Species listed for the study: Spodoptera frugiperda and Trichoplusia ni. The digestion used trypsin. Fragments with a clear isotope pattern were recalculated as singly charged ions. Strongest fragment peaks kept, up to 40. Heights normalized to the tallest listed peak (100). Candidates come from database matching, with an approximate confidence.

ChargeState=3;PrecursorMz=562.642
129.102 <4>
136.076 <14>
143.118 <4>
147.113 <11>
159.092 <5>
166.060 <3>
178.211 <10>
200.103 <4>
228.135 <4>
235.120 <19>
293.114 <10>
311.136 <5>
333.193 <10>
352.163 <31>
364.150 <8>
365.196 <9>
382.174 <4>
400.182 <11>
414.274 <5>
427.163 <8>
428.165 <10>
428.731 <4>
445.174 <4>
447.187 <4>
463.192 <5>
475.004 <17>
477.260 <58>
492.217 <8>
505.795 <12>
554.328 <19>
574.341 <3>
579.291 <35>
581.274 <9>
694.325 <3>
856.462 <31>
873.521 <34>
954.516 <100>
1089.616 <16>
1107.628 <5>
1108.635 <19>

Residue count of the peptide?
Residue count: 14.

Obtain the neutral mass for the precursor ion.
From (m/z − 1.00728) × 3 we get 1684.904 Da.

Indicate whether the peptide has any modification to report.
No, none.

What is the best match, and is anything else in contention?
VQHVDPHSVLLQWK (confidence 0.99)

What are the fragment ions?
147.113: y1, 333.193: y2, 574.341: y4, 873.521: y7, 505.795: y8^2, 1107.628: y9, 554.328: y9^2, 228.135: b2, 365.196: b3, 579.291: b5, 129.102: y1-18, 1089.616: y9-18, 352.163: internal-HVD, 159.092: Imm-W

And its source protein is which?
Cytokine receptor (LOC113492128, A0A7E5VAE2, Trichoplusia ni), residues 239 to 252.

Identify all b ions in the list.
b2, b3 and b5.

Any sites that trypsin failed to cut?
Missed sites: 0.